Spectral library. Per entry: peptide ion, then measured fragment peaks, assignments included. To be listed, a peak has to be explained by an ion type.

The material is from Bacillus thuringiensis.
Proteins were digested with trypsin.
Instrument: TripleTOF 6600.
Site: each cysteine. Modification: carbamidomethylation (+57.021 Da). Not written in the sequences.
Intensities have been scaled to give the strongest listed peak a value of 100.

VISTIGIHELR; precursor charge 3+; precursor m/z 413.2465
#1 110.071 4.9 [imm. H]
#2 161.092 9.3 [internal ST-CO]
#3 175.116 5.5 [y1]
#4 185.165 67.0 [a2]
#5 187.144 20.1 [internal TI-CO]
#6 189.087 15.9 [internal ST]
#7 213.161 19.8 [b2]
#8 215.140 6.6 [internal TI]
#9 288.203 13.7 [y2]
#10 359.190 24.8 [internal STIG]
#11 417.245 14.0 [y3]
#12 537.280 7.3 [y4-NH3]
#13 554.303 41.1 [y4]
#14 561.317 3.7 [y10-NH3++]
#15 667.384 11.5 [y5]
#16 707.383 4.4 [y6-NH3]
#17 724.411 100.0 [y6]
#18 837.495 16.2 [y7]
#19 938.543 6.5 [y8]
#20 1007.558 8.8 [y9-H2O]
#21 1025.575 6.5 [y9]
#22 1138.652 6.7 [y10]
Conf.: 99%

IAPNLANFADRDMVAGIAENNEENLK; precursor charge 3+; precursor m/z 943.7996
#1 129.102 30.6 [y1-H2O]
#2 130.085 11.7 [y1-NH3]
#3 147.112 16.4 [y1]
#4 157.132 21.4 [a2]
#5 185.127 18.8 [b2]
#6 212.104 43.6 [internal PN]
#7 325.189 30.8 [internal PNL]
#8 396.217 16.3 [b4]
#9 614.307 11.8 [y5-H2O]
#10 746.368 11.7 [y6]
#11 800.396 12.1 [b15++]
#12 843.395 18.6 [y7-NH3]
#13 860.409 14.5 [y7]
#14 971.454 13.0 [y8-H2O]
#15 989.442 48.1 [y8]
#16 1060.494 100.0 [y9]
#17 1125.520 38.5 [y20++]
#18 1217.587 25.9 [y22++]
#19 1230.595 44.6 [y11]
#20 1301.640 49.4 [y12]
#21 1323.138 47.7 [y24++]
#22 1400.693 12.8 [y13]
#23 2321.080 35.3 [y21]
#24 2548.206 18.8 [y23]
Conf.: 99%

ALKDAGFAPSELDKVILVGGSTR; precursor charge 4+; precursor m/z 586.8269
#1 120.081 24.2 [imm. F]
#2 157.117 13.8 [b3++]
#3 270.180 7.3 [internal LVG]
#4 420.218 16.1 [y4]
#5 460.220 8.5 [y5-NH3]
#6 477.243 100.0 [y5]
#7 542.249 13.9 [internal PSELD]
#8 576.312 63.0 [y6]
#9 670.342 15.2 [internal PSELDK]
#10 689.393 44.1 [y7]
#11 703.377 36.8 [b7]
#12 758.424 7.9 [y22+++]
#13 774.421 27.3 [b8]
#14 802.482 29.8 [y8]
#15 901.548 21.5 [y9]
#16 1144.668 11.8 [y11]
#17 1257.748 10.2 [y12]
#18 1473.815 8.7 [y14]
#19 1570.884 14.5 [y15]
Conf.: 99%

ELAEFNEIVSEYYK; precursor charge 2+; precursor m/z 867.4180
#1 102.055 11.3 [a1]
#2 120.081 31.0 [imm. F]
#3 129.101 22.5 [y1-H2O]
#4 136.076 32.4 [imm. Y]
#5 147.115 13.5 [y1]
#6 215.138 100.0 [a2]
#7 243.130 38.3 [b2]
#8 296.161 25.4 [b3-H2O]
#9 310.177 13.5 [y2]
#10 314.166 41.0 [b3]
#11 425.205 14.1 [b4-H2O]
#12 473.238 11.3 [y3]
#13 689.315 57.6 [y5]
#14 788.381 85.2 [y6]
#15 815.366 18.0 [b7-H2O]
#16 901.468 77.4 [y7]
#17 1030.495 21.4 [y8]
#18 1144.550 44.9 [y9]
#19 1274.577 20.3 [y10-NH3]
#20 1291.613 71.4 [y10]
#21 1420.663 51.7 [y11]
#22 1491.701 89.6 [y12]
Conf.: 99%

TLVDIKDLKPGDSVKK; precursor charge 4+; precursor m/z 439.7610
#1 129.102 100.0 [y1-H2O]
#2 147.112 15.2 [y1]
#3 187.146 94.8 [a2]
#4 215.139 22.5 [b2]
#5 270.111 5.4 [internal PGD]
#6 314.209 5.2 [b3]
#7 328.190 8.5 [internal LVD]
#8 357.214 15.5 [internal DIK]
#9 429.234 7.1 [b4]
#10 461.303 5.7 [y4]
#11 481.613 6.4 [y13+++]
#12 485.309 8.5 [internal KDLK]
#13 584.303 10.7 [internal PGDSVK]
#14 633.356 21.5 [y6]
#15 713.410 15.6 [y13-NH3++]
#16 730.410 22.9 [y7]
#17 785.442 5.0 [b7]
#18 971.581 5.0 [y9]
#19 1068.606 6.7 [y10-H2O]
#20 1086.614 8.5 [y10]
#21 1214.718 19.9 [y11]
#22 1327.803 9.2 [y12]
#23 1442.827 18.2 [y13]
#24 1524.883 5.0 [y14-NH3]
#25 1541.902 13.7 [y14]
Conf.: 99%

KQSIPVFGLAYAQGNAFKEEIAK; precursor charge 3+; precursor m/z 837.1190
#1 120.079 28.9 [b2-H2O++]
#2 130.086 18.3 [y1-NH3]
#3 136.075 55.2 [imm. Y]
#4 218.151 39.5 [y2]
#5 240.136 35.3 [b2-NH3]
#6 257.159 20.6 [b2]
#7 258.146 16.0 [internal KE]
#8 327.160 14.4 [b3-NH3]
#9 331.231 18.9 [y3]
#10 344.193 20.5 [b3]
#11 429.281 34.6 [a4]
#12 439.269 16.0 [b4-H2O]
#13 440.253 13.7 [b4-NH3]
#14 457.277 70.0 [b4]
#15 460.279 15.9 [y4]
#16 485.794 16.0 [b9++]
#17 521.299 14.7 [b10++]
#18 589.315 30.8 [y5]
#19 653.397 39.0 [b6]
#20 717.412 30.5 [y6]
#21 800.463 18.3 [b7]
#22 831.432 13.8 [precursor-NH3+++]
#23 857.491 73.1 [b8]
#24 864.477 31.9 [y7]
#25 935.513 27.3 [y8]
#26 970.573 32.9 [b9]
#27 1041.605 75.0 [b10]
#28 1049.557 15.3 [y9]
#29 1074.575 16.0 [y20-H2O++]
#30 1106.584 98.1 [y10]
#31 1118.575 15.9 [y21-NH3++]
#32 1204.673 32.5 [b11]
#33 1217.612 34.8 [y11-NH3]
#34 1234.642 69.0 [y11]
#35 1305.680 92.5 [y12]
#36 1468.745 59.8 [y13]
#37 1539.795 20.0 [y14]
#38 1956.029 13.7 [y18]
#39 2053.086 100.0 [y19]
#40 2253.189 44.8 [y21]
Conf.: 99%